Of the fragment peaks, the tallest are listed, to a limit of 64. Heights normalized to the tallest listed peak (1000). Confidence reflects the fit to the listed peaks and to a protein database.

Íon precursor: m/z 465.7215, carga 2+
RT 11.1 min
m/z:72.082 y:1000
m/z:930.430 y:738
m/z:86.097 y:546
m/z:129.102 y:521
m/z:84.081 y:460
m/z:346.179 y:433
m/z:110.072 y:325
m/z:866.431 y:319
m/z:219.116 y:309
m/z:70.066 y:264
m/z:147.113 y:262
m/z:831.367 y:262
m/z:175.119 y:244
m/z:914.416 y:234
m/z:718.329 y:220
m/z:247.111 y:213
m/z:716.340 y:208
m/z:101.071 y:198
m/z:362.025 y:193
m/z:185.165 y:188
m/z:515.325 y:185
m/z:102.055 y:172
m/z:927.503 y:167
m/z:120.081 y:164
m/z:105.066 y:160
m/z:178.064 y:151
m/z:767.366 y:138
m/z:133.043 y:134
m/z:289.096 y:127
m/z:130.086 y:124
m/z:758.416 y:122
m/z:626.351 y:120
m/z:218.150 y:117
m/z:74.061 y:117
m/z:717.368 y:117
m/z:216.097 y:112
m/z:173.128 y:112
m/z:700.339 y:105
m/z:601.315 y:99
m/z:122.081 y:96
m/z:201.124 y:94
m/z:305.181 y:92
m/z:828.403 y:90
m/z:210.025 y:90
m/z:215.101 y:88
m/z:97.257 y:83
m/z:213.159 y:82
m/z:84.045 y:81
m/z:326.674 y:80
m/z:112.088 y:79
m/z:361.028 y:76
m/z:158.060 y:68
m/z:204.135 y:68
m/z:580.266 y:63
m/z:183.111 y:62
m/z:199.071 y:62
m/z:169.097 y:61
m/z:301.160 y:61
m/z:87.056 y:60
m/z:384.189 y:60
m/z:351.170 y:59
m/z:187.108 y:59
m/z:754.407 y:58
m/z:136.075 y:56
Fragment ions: 147.113 is y1 +K; 204.135 is y2 +G; 351.170 is y3 +M[Oxidation]; 601.315 is y5 +HL; 301.160 is y5²⁺; 716.340 is y6 +D; 831.367 is y7 +D; 215.101 is b2 +VD; 129.102 is y1-H2O; 130.086 is y1-NH3; 767.366 is y7-CH4SO; 187.108 is a2; 930.430 is prec; 72.082 is immonium V; 84.081 is immonium K-NH3; 86.097 is immonium L/I; 110.072 is immonium H
Likeliest peptide: VDDHLM[Oxidation]GK
ID confidence: firm, 99%
PTMs: oxidation on M6 | Molecular formula: C38H63N11O14S | Theoretical neutral mass: 929.4277 Da | Mass error: +0.8 ppm | Share of listed intensity explained: 44% | Bonds covered: 6 of 7 | Residues whose order the peaks leave open: H4-L5

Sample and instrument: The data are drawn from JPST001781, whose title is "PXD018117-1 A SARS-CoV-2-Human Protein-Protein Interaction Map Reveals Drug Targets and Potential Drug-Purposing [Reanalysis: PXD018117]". Tagged SARS-CoV-2 proteins expressed in human cells, affinity purified with interacting host proteins, digested and analysed by LC-MS/MS on a Q Exactive Plus; results processed with MaxQuant. Digestion protease: trypsin. Instrument for these spectra: Q Exactive Plus.